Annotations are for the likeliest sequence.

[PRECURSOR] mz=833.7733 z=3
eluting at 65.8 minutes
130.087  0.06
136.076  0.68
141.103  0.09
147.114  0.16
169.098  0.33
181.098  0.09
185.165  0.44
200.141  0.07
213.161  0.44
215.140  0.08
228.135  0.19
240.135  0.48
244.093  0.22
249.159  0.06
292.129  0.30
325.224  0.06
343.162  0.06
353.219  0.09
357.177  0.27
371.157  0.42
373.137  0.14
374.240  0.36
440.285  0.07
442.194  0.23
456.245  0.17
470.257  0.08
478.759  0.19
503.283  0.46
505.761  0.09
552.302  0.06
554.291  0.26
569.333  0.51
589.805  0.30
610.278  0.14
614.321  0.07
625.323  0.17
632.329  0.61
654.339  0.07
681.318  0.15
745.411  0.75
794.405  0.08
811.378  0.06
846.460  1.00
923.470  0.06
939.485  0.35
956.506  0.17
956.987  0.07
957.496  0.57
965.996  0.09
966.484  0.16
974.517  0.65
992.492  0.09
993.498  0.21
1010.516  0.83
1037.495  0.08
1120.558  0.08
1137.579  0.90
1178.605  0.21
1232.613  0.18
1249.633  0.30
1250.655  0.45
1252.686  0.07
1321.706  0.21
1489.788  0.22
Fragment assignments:
| m/z | ion |
|---|---|
| 130.087 | y1-NH3 |
| 136.076 | immonium Y |
| 141.103 | int. AP-CO |
| 147.114 | y1 |
| 169.098 | int. AP |
| 185.165 | a2 |
| 200.141 | int. LN-CO |
| 213.161 | b2 |
| 215.140 | int. TI |
| 228.135 | int. LN |
| 240.135 | int. APA |
| 244.093 | int. NE |
| 292.129 | int. YQ |
| 353.219 | int. PAAL |
| 357.177 | int. LNE |
| 371.157 | int. PSAD |
| 373.137 | int. EEN |
| 374.240 | y3 |
| 440.285 | b4 |
| 442.194 | int. PSADA |
| 478.759 | y8-H2O^2 |
| 503.283 | y4 |
| 552.302 | b5-NH3 |
| 569.333 | b5 |
| 614.321 | y5-H2O |
| 632.329 | y5 |
| 745.411 | y6 |
| 846.460 | y7 |
| 939.485 | b9 |
| 956.506 | y8-H2O |
| 956.987 | y18-H2O^2 |
| 957.496 | y8-NH3 |
| 965.996 | y18^2 |
| 974.517 | y8 |
| 992.492 | b10-H2O |
| 993.498 | b10-NH3 |
| 1010.516 | b10 |
| 1120.558 | y9-NH3 |
| 1137.579 | y9 |
| 1178.605 | b12 |
| 1232.613 | b13-NH3 |
| 1249.633 | b13 |
| 1250.655 | y10 |
| 1321.706 | y11 |
| 1489.788 | y13 |
Interpretation: VILNEPSADAPAALYQTIEENIK
Match confidence: confident
Error: +3.1 ppm | Matched intensity: 87% | Source protein: Integral membrane protein 2B (ITM2B, Q9Y287) | Protein positions: 98-120 | Precursor neutral mass: 2498.298 Da | Residues whose order the peaks leave open: V1-I2, L3-N4, P6-D9, P11-A12, N21-I22

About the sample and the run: Species: Homo sapiens. The fragmentation method was HCD.